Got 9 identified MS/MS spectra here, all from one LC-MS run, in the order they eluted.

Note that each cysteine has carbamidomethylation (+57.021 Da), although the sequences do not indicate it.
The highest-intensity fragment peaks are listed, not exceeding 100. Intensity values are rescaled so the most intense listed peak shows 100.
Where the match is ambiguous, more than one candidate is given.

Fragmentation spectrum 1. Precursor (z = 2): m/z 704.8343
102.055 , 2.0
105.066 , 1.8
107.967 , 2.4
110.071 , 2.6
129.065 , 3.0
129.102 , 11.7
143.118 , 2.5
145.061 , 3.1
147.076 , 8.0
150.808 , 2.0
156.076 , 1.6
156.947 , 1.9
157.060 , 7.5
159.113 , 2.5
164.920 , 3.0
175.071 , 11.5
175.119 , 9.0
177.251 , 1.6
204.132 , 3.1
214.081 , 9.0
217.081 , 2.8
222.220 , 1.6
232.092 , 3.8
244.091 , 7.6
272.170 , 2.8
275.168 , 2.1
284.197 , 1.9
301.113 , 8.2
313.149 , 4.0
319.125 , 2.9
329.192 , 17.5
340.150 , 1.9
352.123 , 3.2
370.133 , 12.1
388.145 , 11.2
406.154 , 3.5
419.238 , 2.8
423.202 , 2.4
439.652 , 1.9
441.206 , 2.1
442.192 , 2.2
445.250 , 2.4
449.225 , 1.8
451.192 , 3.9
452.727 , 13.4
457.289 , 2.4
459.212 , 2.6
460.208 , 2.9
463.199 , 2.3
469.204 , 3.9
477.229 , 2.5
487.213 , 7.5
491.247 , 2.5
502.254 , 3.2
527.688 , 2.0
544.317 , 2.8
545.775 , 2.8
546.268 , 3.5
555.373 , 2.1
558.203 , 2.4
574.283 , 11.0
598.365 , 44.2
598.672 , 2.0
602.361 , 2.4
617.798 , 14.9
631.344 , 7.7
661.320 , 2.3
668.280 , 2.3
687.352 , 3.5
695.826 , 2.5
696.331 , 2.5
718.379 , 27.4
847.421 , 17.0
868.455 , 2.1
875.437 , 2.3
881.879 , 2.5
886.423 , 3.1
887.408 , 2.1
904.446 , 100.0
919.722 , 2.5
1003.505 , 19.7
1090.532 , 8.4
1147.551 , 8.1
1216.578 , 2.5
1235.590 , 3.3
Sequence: SSSGSVGESSSKGPR
Probability correct: 0.99
What each peak is: 102.055 [Imm-E], 145.061 [SG internal], 147.076 [a2], 157.060 [b2-H2O], 175.071 [b2], 175.119 [y1], 214.081 [SSG-H2O internal], 217.081 [ES internal], 232.092 [SSG internal], 244.091 [b3-H2O], 272.170 [y2], 301.113 [b4-H2O], 319.125 [b4], 329.192 [y3], 388.145 [b5-H2O], 406.154 [b5], 452.727 [y9(2+)], 457.289 [y4], 487.213 [b6-H2O], 502.254 [y10(2+)], 544.317 [y5], 545.775 [y11(2+)], 574.283 [y12(2+)], 617.798 [y13(2+)], 631.344 [y6], 661.320 [y14(2+)], 695.826 [precursor-H2O(2+)], 696.331 [precursor-NH3(2+)], 718.379 [y7], 847.421 [y8], 886.423 [y9-H2O], 887.408 [y9-NH3], 904.446 [y9], 1003.505 [y10], 1090.532 [y11], 1147.551 [y12], 1216.578 [y13-H2O]

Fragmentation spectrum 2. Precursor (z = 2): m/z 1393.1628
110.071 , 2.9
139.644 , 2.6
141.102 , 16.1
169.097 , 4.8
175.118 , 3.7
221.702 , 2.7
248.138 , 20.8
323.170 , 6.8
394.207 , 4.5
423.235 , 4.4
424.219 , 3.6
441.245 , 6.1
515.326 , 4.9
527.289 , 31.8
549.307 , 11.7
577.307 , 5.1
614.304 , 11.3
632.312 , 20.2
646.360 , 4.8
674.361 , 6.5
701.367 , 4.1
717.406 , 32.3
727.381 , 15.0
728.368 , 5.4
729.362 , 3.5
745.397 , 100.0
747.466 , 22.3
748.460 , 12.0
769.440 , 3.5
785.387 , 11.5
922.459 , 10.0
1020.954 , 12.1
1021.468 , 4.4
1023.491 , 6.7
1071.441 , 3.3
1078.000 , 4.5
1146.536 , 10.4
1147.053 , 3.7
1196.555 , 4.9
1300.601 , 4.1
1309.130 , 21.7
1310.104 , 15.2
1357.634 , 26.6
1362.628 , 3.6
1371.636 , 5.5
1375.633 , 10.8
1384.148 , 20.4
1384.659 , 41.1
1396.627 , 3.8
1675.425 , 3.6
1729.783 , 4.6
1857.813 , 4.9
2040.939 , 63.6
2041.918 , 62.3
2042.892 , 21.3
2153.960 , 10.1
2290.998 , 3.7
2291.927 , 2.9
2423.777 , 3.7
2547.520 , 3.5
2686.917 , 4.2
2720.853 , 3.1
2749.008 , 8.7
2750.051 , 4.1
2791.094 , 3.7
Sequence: APPQTHLPSGASSGTGSASATHGGGSPPGTR
Probability correct: 0.90
What each peak is: 110.071 [Imm-H], 141.102 [a2], 169.097 [b2], 175.118 [y1], 248.138 [b3-H2O], 323.170 [PPQ internal], 394.207 [b4], 424.219 [PPQT internal], 527.289 [y5], 577.307 [PQTHL internal], 614.304 [b6-H2O], 632.312 [b6], 674.361 [PPQTHL internal], 717.406 [a7], 727.381 [b7-H2O], 728.368 [y8], 745.397 [b7], 785.387 [y9], 922.459 [y10], 1020.954 [y24(2+)], 1023.491 [y11], 1078.000 [b25-NH3(2+)], 1196.555 [y27(2+)], 1300.601 [y29-NH3(2+)], 1309.130 [y29(2+)], 1357.634 [y30(2+)], 1384.148 [precursor-H2O(2+)], 1384.659 [precursor-NH3(2+)], 2040.939 [y24], 2153.960 [b25-H2O]

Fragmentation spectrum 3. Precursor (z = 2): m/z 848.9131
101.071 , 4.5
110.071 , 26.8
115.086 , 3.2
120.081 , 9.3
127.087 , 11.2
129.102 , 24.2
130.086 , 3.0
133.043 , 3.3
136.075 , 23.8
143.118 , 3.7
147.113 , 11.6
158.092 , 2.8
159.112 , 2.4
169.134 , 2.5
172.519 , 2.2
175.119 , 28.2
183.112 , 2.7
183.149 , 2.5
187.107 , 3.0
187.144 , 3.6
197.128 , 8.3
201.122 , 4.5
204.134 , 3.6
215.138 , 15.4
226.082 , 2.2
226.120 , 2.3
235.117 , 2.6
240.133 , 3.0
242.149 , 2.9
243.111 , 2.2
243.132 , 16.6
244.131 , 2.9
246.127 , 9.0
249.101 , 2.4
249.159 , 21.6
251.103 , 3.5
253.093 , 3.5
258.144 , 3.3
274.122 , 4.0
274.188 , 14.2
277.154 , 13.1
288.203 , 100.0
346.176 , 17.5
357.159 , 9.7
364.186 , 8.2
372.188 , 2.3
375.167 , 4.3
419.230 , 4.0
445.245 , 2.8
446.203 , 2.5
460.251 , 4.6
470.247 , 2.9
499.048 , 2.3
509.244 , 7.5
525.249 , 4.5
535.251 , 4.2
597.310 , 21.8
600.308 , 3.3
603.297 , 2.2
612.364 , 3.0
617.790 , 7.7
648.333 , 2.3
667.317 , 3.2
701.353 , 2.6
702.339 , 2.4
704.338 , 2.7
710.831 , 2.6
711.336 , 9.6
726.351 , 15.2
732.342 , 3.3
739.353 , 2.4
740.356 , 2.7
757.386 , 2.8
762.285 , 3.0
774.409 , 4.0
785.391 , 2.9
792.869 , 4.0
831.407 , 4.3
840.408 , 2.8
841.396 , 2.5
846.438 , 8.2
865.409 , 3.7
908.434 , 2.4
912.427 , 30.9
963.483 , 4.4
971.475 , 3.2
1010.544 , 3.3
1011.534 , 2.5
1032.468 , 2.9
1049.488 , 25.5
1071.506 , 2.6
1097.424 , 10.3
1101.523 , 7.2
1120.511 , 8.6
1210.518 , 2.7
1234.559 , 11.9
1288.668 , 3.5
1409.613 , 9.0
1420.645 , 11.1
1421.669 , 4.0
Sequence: IYSVNAHWEHGDLR
Probability correct: 0.99
What each peak is: 110.071 [Imm-H], 136.075 [Imm-Y], 158.092 [y1-NH3], 159.112 [SV-CO internal], 175.119 [y1], 187.107 [SV internal], 249.159 [a2], 251.103 [YS internal], 277.154 [b2], 288.203 [y2], 346.176 [b3-H2O], 364.186 [b3], 372.188 [SVNA internal], 445.245 [b4-H2O], 460.251 [y4], 525.249 [y8(2+)], 597.310 [y5], 617.790 [y10(2+)], 648.333 [b6], 667.317 [y11(2+)], 710.831 [y12(2+)], 726.351 [y6], 785.391 [b7], 840.408 [precursor-NH3(2+)], 912.427 [y7], 971.475 [b8], 1032.468 [y8-NH3], 1049.488 [y8], 1120.511 [y9], 1234.559 [y10], 1409.613 [b12], 1420.645 [y12]

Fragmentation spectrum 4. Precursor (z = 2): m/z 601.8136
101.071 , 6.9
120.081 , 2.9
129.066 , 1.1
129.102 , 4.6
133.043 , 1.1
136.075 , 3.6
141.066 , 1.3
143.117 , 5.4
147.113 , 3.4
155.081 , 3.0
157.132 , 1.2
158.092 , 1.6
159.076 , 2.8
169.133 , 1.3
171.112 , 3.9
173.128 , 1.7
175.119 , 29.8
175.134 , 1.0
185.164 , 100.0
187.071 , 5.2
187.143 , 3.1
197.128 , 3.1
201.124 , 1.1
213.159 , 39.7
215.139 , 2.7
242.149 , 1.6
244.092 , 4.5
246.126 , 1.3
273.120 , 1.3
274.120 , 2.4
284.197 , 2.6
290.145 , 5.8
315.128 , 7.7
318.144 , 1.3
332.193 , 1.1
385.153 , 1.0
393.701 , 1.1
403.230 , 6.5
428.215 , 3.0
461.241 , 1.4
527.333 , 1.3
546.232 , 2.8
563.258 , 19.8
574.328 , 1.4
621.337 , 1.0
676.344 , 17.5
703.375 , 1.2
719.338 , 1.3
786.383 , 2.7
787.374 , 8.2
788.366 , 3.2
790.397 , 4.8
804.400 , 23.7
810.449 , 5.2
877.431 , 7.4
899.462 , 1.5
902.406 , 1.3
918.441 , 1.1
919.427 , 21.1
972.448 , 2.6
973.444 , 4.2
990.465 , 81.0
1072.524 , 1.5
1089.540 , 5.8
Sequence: LVADQLCLDR
Probability correct: 0.99
What each peak is: 101.071 [Imm-Q], 133.043 [Imm-C(cam)], 143.117 [VA-CO internal], 158.092 [y1-NH3], 159.076 [AD-CO internal], 171.112 [VA internal], 175.119 [y1], 185.164 [a2], 187.071 [AD internal], 213.159 [b2], 242.149 [QL internal], 244.092 [DQ internal], 246.126 [LC-CO internal], 273.120 [y2-NH3], 274.120 [LC internal], 284.197 [b3], 290.145 [y2], 315.128 [ADQ internal], 393.701 [y6-H2O(2+)], 403.230 [y3], 428.215 [ADQL internal], 546.232 [y4-NH3], 563.258 [y4], 676.344 [y5], 786.383 [y6-H2O], 787.374 [y6-NH3], 804.400 [y6], 902.406 [y7-NH3], 919.427 [y7], 972.448 [y8-H2O], 973.444 [y8-NH3], 990.465 [y8], 1089.540 [y9]

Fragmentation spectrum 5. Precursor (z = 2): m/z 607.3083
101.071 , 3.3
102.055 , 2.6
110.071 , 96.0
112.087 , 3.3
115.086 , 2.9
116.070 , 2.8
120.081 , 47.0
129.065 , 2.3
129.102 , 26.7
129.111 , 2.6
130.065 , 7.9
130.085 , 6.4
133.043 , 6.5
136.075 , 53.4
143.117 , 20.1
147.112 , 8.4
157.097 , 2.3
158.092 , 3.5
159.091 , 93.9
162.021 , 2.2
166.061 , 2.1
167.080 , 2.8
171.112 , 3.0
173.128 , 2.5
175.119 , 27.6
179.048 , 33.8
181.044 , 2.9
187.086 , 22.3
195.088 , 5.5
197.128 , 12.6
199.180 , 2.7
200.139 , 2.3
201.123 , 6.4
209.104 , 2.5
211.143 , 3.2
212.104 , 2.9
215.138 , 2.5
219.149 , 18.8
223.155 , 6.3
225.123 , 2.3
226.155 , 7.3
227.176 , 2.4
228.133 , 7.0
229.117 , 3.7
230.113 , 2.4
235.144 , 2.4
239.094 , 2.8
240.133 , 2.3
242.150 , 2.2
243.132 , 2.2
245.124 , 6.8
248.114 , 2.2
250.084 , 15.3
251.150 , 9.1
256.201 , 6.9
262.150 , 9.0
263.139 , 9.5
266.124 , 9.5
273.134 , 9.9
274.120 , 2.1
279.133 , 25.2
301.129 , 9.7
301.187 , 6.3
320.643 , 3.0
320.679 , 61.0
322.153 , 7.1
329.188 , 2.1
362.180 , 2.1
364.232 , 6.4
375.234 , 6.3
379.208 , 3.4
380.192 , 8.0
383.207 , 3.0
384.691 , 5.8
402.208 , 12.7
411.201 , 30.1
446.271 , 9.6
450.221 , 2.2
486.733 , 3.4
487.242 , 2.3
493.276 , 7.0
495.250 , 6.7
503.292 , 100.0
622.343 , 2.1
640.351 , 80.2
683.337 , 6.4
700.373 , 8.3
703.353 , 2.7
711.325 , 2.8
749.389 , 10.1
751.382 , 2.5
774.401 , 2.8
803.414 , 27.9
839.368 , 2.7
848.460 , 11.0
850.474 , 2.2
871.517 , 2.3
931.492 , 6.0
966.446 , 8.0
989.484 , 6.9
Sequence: (pyro)-QIWYHGAISR
Probability correct: 0.99
What each peak is: 101.071 [Imm-Q], 110.071 [Imm-H], 112.087 [Imm-R-NH3], 129.065 [GA internal], 136.075 [Imm-Y], 158.092 [y1-NH3], 159.091 [Imm-W], 173.128 [IS-CO internal], 175.119 [y1], 195.088 [HG internal], 197.128 [a2], 201.123 [IS internal], 225.123 [b2], 242.150 [GAI internal], 245.124 [y2-NH3], 262.150 [y2], 266.124 [HGA internal], 273.134 [YH-CO internal], 301.129 [YH internal], 320.679 [y6(2+)], 375.234 [y3], 379.208 [HGAI internal], 383.207 [a3], 402.208 [y7(2+)], 411.201 [b3], 446.271 [y4], 486.733 [y8-NH3(2+)], 495.250 [y8(2+)], 503.292 [y5], 622.343 [y6-H2O], 640.351 [y6], 711.325 [b5], 803.414 [y7], 989.484 [y8]

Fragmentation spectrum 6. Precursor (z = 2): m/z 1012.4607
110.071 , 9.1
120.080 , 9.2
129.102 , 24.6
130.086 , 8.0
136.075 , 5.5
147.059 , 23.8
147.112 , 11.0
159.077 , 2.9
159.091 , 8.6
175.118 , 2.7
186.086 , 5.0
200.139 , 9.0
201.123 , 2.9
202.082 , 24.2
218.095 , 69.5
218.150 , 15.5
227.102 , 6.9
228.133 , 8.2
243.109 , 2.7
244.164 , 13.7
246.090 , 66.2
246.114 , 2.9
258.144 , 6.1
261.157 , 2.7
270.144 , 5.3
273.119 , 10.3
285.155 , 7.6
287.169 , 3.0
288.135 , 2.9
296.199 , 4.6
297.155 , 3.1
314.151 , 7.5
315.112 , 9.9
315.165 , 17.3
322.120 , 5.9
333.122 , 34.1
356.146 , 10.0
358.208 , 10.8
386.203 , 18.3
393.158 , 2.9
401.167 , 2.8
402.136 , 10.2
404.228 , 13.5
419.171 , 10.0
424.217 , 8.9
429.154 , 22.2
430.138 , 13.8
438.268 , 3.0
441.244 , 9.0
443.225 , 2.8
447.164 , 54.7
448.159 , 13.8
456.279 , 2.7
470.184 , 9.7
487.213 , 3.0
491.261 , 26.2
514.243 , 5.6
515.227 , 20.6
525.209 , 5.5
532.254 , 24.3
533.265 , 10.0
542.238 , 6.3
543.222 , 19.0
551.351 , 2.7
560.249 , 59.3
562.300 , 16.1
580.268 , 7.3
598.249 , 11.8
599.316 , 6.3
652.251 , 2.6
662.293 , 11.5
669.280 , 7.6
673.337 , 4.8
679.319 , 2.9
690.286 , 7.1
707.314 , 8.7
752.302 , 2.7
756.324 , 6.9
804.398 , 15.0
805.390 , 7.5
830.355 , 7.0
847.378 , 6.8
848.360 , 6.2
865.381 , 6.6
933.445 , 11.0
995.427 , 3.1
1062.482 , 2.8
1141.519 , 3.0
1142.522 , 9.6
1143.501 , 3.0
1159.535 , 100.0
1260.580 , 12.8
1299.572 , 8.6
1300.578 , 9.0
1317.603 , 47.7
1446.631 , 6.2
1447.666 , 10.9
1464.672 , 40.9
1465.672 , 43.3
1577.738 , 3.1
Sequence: (carb)-MASNIFGTPEENQASWAK
Probability correct: 0.99
What each peak is: 120.080 [Imm-F], 129.102 [y1-H2O], 130.086 [y1-NH3], 147.059 [a1], 147.112 [y1], 159.077 [AS internal], 159.091 [Imm-W], 200.139 [y2-H2O], 201.123 [y2-NH3], 202.082 [SN internal], 218.095 [a2], 218.150 [y2], 227.102 [PE internal], 228.133 [NI internal], 243.109 [NQ internal], 246.090 [b2], 261.157 [IF internal], 273.119 [ASN internal], 297.155 [SNI-H2O internal], 315.112 [b3-H2O], 315.165 [SNI internal], 333.122 [b3], 356.146 [PEE internal], 386.203 [ASNI internal], 404.228 [y3], 419.171 [a4], 429.154 [b4-H2O], 430.138 [b4-NH3], 447.164 [b4], 470.184 [PEEN internal], 491.261 [y4], 532.254 [a5], 542.238 [b5-H2O], 543.222 [b5-NH3], 560.249 [b5], 562.300 [y5], 580.268 [y10(2+)], 598.249 [PEENQ internal], 669.280 [PEENQA internal], 679.319 [a6], 690.286 [b6-NH3], 707.314 [b6], 804.398 [y7], 847.378 [b8-H2O], 848.360 [b8-NH3], 865.381 [b8], 933.445 [y8], 1062.482 [y9], 1141.519 [y10-H2O], 1159.535 [y10], 1260.580 [y11], 1300.578 [y12-NH3], 1317.603 [y12], 1464.672 [y13], 1465.672 [y13 isotope]

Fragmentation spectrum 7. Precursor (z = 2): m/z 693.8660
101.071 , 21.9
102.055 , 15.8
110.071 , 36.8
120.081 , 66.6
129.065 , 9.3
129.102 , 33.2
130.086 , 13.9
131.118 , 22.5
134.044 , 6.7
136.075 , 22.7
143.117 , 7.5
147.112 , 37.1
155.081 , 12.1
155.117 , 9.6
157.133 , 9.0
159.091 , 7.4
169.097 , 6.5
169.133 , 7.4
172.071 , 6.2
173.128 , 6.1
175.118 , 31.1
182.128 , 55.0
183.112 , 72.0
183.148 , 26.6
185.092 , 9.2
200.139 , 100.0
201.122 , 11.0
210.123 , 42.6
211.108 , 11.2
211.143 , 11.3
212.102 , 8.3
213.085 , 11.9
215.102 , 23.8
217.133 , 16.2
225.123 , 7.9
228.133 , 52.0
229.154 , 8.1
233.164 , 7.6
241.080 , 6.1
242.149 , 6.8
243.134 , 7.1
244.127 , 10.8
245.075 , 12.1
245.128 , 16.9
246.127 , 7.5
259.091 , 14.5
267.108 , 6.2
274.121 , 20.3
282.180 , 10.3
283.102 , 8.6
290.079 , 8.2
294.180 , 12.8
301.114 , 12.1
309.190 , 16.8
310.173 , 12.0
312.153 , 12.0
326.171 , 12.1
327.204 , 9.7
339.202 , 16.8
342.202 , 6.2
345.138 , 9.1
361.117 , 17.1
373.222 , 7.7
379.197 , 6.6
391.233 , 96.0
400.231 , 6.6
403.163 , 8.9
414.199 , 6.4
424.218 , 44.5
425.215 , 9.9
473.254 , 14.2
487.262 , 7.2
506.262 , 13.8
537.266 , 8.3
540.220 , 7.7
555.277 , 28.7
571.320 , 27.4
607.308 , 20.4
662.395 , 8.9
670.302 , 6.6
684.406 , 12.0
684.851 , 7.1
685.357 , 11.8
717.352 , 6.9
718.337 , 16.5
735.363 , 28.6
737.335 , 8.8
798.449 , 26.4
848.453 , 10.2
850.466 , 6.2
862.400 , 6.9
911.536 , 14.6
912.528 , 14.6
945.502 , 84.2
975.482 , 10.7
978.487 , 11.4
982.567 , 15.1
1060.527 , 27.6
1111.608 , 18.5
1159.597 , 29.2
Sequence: QVVDPIQTDPFK
Probability correct: 0.99
What each peak is: 101.071 [a1], 120.081 [Imm-F], 129.102 [y1-H2O], 130.086 [y1-NH3], 147.112 [y1], 183.148 [PI-CO internal], 185.092 [DP-CO internal], 200.139 [a2], 210.123 [b2-H2O], 211.108 [b2-NH3], 211.143 [PI internal], 213.085 [DP internal], 215.102 [VD internal], 217.133 [PF-CO internal], 228.133 [b2], 242.149 [IQ internal], 245.128 [PF internal], 294.180 [y2], 309.190 [b3-H2O], 310.173 [b3-NH3], 312.153 [VDP internal], 326.171 [DPI internal], 327.204 [b3], 339.202 [PIQ internal], 345.138 [QTD internal], 373.222 [y3-H2O], 391.233 [y3], 424.218 [b4-H2O], 473.254 [y8(2+)], 506.262 [y4], 555.277 [PIQTD internal], 607.308 [y5], 685.357 [precursor-NH3(2+)], 717.352 [y6-H2O], 718.337 [y6-NH3], 735.363 [y6], 848.453 [y7], 945.502 [y8], 978.487 [b9-H2O], 1060.527 [y9], 1159.597 [y10]

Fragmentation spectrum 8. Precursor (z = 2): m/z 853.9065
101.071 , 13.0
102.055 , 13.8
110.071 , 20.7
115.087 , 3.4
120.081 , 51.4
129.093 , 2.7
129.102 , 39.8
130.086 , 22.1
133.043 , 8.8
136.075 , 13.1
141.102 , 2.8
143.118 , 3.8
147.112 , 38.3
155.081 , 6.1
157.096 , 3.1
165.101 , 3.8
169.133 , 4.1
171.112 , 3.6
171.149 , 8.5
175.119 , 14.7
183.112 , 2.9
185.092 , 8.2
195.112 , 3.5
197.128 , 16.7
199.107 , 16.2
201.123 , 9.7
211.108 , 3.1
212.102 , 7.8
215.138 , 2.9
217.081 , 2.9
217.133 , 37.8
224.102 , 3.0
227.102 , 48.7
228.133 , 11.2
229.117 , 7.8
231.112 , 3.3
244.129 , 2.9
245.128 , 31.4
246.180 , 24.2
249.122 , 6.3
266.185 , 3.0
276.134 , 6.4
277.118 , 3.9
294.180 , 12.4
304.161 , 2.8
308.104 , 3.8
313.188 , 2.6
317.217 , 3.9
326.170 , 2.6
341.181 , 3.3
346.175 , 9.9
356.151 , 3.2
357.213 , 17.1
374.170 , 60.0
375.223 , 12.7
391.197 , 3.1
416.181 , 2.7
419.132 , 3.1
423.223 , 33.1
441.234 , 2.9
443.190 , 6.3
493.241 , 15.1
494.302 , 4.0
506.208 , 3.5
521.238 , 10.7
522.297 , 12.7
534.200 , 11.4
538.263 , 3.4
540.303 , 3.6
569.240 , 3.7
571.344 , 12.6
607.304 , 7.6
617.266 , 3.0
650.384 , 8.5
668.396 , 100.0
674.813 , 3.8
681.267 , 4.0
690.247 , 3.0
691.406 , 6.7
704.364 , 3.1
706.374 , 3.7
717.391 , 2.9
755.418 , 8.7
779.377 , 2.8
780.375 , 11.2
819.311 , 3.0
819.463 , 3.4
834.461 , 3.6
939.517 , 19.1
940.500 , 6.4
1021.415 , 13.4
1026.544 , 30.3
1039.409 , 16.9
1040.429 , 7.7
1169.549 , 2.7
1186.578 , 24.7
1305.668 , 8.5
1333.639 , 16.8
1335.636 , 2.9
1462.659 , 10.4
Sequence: FPEFCSSPSPPVEVK
Probability correct: 0.99
What each peak is: 102.055 [Imm-E], 120.081 [Imm-F], 129.102 [y1-H2O], 130.086 [y1-NH3], 133.043 [Imm-C(cam)], 147.112 [y1], 157.096 [SP-CO internal], 169.133 [PV-CO internal], 185.092 [SP internal], 195.112 [PP internal], 197.128 [PV internal], 199.107 [PE-CO internal], 201.123 [VE-CO internal], 211.108 [VE-H2O internal], 217.133 [a2], 227.102 [PE internal], 229.117 [VE internal], 245.128 [b2], 246.180 [y2], 249.122 [EF-CO internal], 277.118 [EF internal], 294.180 [PPV internal], 308.104 [FC internal], 326.170 [PVE internal], 346.175 [a3], 357.213 [y3-H2O], 374.170 [b3], 375.223 [y3], 423.223 [PPVE internal], 493.241 [a4], 521.238 [b4], 534.200 [PEFC internal], 571.344 [y5], 607.304 [PSPPVE internal], 650.384 [y6-H2O], 668.396 [y6], 681.267 [b5], 755.418 [y7], 780.375 [y14(2+)], 834.461 [y8-H2O], 939.517 [y9], 1021.415 [b9-H2O], 1026.544 [y10], 1039.409 [b9], 1169.549 [y11-NH3], 1186.578 [y11], 1333.639 [y12]

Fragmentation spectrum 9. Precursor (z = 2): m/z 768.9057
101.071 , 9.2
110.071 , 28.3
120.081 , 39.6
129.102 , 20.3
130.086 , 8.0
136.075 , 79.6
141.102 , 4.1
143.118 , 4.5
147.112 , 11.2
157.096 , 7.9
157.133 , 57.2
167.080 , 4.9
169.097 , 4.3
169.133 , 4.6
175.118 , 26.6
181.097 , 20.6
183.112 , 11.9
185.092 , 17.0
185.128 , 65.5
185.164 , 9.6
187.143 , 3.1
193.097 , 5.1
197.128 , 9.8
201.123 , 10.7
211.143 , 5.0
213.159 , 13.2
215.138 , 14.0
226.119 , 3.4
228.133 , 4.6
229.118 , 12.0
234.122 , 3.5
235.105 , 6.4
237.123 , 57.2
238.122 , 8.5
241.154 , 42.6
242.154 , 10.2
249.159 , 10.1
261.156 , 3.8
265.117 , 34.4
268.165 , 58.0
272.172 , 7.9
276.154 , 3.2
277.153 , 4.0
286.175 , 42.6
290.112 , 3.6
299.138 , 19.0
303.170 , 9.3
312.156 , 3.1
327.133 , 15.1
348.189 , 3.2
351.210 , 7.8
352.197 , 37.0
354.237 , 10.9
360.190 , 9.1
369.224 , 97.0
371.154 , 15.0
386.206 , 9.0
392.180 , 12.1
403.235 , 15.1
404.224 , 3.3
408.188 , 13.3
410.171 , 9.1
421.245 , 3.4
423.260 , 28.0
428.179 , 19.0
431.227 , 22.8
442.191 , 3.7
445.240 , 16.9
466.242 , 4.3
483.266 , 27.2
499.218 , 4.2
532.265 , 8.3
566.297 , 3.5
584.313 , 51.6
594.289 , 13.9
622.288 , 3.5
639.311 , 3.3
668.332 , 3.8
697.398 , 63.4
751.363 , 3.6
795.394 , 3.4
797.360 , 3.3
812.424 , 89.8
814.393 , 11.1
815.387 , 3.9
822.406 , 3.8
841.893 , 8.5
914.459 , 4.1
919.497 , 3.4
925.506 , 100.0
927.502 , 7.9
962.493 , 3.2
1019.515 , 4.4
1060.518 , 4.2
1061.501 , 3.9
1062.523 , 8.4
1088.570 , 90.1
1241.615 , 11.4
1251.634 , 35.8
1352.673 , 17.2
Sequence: ALTYYLDITNPPR
Probability correct: 0.99
What each peak is: 136.075 [Imm-Y], 157.133 [a2], 175.118 [y1], 185.128 [b2], 187.143 [LT-CO internal], 197.128 [LT-H2O internal], 201.123 [LD-CO internal], 215.138 [LT internal], 229.118 [LD internal], 237.123 [TY-CO internal], 249.159 [YL-CO internal], 265.117 [TY internal], 268.165 [b3-H2O], 272.172 [y2], 277.153 [YL internal], 286.175 [b3], 299.138 [YY-CO internal], 327.133 [YY internal], 351.210 [y3-H2O], 352.197 [y3-NH3], 369.224 [y3], 392.180 [YLD internal], 410.171 [TYY-H2O internal], 428.179 [TYY internal], 431.227 [b4-H2O], 466.242 [y4-NH3], 483.266 [y4], 566.297 [y5-H2O], 584.313 [y5], 594.289 [b5-H2O], 668.332 [y11-NH3(2+)], 697.398 [y6], 795.394 [y7-NH3], 812.424 [y7], 822.406 [b7-H2O], 925.506 [y8], 1088.570 [y9], 1251.634 [y10], 1352.673 [y11]

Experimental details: The sample analysed here came from Homo sapiens. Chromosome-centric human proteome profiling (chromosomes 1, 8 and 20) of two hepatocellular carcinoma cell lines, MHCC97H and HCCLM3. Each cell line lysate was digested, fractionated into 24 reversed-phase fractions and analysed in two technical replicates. Sample details: run type: fraction series; strain: MHCC97H; material: cells; health: hepatocellular carcinoma; method: Q Exactive, data-dependent LC-MS/MS. For these spectra the fragmentation method was HCD.